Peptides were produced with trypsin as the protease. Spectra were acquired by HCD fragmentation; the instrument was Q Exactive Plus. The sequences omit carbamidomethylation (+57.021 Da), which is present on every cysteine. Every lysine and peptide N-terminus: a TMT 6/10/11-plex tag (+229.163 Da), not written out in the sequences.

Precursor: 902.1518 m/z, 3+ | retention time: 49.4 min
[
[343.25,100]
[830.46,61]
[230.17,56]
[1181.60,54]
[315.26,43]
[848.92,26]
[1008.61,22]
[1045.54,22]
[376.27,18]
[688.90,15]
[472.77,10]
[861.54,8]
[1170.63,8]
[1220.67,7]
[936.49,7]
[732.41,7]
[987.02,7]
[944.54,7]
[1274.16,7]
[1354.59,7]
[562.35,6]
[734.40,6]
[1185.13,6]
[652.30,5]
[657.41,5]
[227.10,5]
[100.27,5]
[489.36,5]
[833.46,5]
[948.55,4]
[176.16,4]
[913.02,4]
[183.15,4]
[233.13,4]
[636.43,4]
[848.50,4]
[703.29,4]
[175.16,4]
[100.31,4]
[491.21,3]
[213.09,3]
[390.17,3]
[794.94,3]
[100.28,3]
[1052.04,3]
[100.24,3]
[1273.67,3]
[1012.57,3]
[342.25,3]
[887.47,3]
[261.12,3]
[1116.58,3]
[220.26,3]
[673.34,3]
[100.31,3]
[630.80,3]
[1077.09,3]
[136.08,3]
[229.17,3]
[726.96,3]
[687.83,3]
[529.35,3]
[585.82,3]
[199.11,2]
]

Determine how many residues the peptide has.
19 residues long.

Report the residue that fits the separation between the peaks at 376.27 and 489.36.
Delta = 113.09; match: leucine or isoleucine (L/I) (residue mass 113.08).

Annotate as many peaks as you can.
y(1) +K 376.27, y(2) +L 489.36, y(3) +F 636.43, y(5) +PQ 861.54, y(6) +F 1008.61, y(9)++ +RPD 688.90, y(11)++ +PD 794.94, y(12)++ +A 830.46, y(14)++ +PD 936.49, y(15)++ +T 987.02, y(18)++ +PYE 1181.60, b(1) +I 343.25, b(4) +PYE 732.41, b(5) +T 833.46, b(7) +PD 1045.54, b(8) +A 1116.58, b(13)++ 848.92, a(1) 315.26, internal-TP 199.11, internal-PD 213.09, internal-PY-CO 233.13, internal-PY 261.12, internal-PYE 390.17, internal-PYET 491.21, internal-PDAPDR 652.30, internal-PYETPD 703.29, imm(Y) 136.08, cleaved tag 230.17

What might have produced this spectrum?
IPYETPDAPDRPDFPQFLK - 99%